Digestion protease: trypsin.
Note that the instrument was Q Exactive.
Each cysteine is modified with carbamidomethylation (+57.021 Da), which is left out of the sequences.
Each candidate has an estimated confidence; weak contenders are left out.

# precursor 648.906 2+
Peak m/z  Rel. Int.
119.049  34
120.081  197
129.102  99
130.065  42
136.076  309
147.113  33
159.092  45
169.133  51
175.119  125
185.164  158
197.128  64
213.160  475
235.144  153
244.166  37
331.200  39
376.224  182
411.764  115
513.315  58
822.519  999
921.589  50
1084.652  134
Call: LVYVPVLPGIAR (prob. 90%)
Mods: none | Monoisotopic mass: 1295.7965 Da | Share of listed intensity explained: 80% | Bond coverage: 5 of 11 | Stretches of unproven order: L1-V2, P5-L7, P8-A11
Peak assignments:
y(1)	175.119
y(5)	513.315
y(8)	822.519
y(8)^2	411.764
y(9)	921.589
y(10)	1084.652
b(2)	213.160
b(3)	376.224
a(2)	185.164
internal VP-28	169.133
internal VP	197.128
imm Y	136.076